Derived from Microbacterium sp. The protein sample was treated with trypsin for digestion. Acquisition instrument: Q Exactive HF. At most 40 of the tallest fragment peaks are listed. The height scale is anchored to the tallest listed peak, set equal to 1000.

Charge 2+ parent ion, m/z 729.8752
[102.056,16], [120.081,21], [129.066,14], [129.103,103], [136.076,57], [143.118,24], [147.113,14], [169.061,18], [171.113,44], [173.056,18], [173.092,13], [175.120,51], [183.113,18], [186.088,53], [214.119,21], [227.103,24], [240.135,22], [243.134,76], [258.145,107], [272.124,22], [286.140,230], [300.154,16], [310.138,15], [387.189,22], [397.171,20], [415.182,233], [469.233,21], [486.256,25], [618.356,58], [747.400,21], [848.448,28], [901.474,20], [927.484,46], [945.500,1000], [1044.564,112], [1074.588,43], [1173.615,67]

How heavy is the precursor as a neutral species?
The m/z less the proton mass (1.00728), all multiplied by 2, is 1457.736 Da.

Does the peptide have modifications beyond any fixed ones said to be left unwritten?
No, none.

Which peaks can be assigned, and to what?
ion	m/z
y1	175.120
y6	618.356
y7	747.400
y8	848.448
y9	945.500
y10	1044.564
y11	1173.615
b2	173.056
b3	286.140
b4	415.182
y9-H2O	927.484
b4-H2O	397.171
a3	258.145
a4	387.189
GL-CO internal	143.118
GL internal	171.113
TA internal	173.092
LE internal	243.134
GLE internal	300.154
immonium E	102.056

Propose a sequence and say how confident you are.
DGLEVPTETGITAR [firm, 99%]